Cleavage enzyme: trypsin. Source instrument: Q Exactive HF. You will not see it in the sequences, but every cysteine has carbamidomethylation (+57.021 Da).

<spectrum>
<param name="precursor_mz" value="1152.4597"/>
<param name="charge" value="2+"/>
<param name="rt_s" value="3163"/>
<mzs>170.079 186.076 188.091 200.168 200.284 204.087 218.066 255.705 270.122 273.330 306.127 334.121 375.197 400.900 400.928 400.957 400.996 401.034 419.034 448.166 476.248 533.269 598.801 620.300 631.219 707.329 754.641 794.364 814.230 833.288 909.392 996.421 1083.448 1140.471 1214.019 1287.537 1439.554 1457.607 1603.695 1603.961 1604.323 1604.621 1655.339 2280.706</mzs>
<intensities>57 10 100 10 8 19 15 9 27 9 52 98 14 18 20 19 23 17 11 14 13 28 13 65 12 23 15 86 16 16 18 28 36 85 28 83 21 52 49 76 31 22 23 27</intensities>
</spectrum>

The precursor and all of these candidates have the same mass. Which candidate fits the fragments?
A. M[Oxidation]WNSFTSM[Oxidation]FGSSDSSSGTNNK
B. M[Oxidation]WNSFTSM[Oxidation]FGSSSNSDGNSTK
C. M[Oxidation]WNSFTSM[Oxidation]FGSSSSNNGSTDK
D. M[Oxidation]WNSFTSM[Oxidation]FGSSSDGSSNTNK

The answer is M[Oxidation]WNSFTSM[Oxidation]FGSSDSSSGTNNK, option A. Matched b and y ions stand at 13 for A, 7 for B, 7 for C and 9 for D.

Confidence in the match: 99%
Ion assignments:
334.12: b2+
794.36: y8+
1140.47: y12+
1287.54: y13+
620.30: y6+
1457.61: y15-CH4SO+
306.13: a2+
1083.45: y11+
996.42: y10+
533.27: y5+
270.12: b2-CH4SO+
707.33: y7+
1604.62: y16-H2O+
909.39: y9+
448.17: b3+
375.20: y3+
476.25: y4+